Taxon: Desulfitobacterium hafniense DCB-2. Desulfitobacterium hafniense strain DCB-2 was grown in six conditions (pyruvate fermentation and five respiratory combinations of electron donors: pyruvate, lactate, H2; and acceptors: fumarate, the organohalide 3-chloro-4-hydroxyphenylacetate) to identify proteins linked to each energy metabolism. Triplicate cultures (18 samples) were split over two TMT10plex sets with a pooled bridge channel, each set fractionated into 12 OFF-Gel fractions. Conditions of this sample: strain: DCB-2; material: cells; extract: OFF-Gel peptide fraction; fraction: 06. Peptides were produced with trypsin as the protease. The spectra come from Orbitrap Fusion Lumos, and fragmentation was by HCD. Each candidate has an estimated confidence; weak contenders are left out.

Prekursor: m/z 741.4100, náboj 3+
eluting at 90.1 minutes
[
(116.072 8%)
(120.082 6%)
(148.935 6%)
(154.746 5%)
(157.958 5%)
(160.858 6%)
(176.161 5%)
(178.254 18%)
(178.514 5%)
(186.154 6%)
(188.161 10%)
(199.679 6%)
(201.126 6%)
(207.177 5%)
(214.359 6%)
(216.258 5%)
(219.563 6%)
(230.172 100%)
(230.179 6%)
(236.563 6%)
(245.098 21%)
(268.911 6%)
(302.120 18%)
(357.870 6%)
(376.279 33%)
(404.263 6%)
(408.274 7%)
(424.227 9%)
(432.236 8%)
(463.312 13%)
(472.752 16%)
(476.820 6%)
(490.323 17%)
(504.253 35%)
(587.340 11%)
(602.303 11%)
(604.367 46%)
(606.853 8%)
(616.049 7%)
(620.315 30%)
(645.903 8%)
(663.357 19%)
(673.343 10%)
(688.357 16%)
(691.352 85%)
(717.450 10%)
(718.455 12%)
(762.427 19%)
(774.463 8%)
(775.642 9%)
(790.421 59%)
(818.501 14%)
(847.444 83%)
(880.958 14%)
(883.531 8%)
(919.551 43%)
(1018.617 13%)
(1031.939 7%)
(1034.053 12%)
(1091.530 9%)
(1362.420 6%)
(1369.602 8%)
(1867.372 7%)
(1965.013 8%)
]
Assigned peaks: 376.279: y1 +K[TMT6plex]; 490.323: y2 +N; 604.367: y3 +N; 717.450: y4 +L; 818.501: y5 +T; 919.551: y6 +T; 1018.617: y7 +V; 432.236: b2 +[TMT6plex]-SD; 620.315: b4 +TS; 691.352: b5 +A; 790.421: b6 +V; 847.444: b7 +G; 1091.530: b9 +PM[Oxidation]; 587.340: y3-NH3; 602.303: b4-H2O; 673.343: b5-H2O; 663.357: a5; 762.427: a6; 201.126: int. VT; 245.098: int. PM[Oxidation]; 302.120: int. GPM[Oxidation]; 230.172: whole tag
Ranking:
1. [TMT6plex]-SDTSAVGPM[Oxidation]LVTTLNNK[TMT6plex] (confidence 0.90)
Modifications: a TMT 6/10/11-plex tag on the N-terminus, oxidation on M9 and a TMT 6/10/11-plex tag on K17; Calculated monoisotopic mass: 2221.2030 Da; Mass error: +2.3 ppm; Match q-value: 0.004; Protein's organism: Desulfitobacterium hafniense; Residues whose order the peaks leave open: S1-D2, T3-S4, P8-M9